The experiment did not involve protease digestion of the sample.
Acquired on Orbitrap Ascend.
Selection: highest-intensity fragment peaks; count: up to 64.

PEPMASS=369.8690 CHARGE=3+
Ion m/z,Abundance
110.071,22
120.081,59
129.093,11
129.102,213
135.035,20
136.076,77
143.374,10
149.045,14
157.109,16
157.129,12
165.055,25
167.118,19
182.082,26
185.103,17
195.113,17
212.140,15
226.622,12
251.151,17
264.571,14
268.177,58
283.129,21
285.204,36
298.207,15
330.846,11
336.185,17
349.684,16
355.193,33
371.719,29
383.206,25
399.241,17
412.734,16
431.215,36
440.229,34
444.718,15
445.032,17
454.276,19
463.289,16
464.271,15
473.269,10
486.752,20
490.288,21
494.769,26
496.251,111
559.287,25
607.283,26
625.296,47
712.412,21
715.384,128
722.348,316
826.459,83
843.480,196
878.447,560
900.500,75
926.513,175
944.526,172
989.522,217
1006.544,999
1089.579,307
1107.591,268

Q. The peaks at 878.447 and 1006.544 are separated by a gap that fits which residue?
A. The match is lysine (K): gap 128.097, residue mass 128.095.

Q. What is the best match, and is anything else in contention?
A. TKRPEGRTY (prob. 0.99)

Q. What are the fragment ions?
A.
* 136.076 = imm(Y)
* 182.082 = y1
* 212.140 = b2-H2O
* 283.129 = y2
* 285.204 = internal KR
* 336.185 = y8 3+
* 383.206 = internal RPE
* 431.215 = y7-NH3 2+
* 494.769 = y8-H2O 2+
* 496.251 = y4
* 607.283 = y5-H2O
* 625.296 = y5
* 722.348 = y6
* 878.447 = y7
* 926.513 = b8
* 989.522 = y8-NH3
* 1006.544 = y8
* 1107.591 = p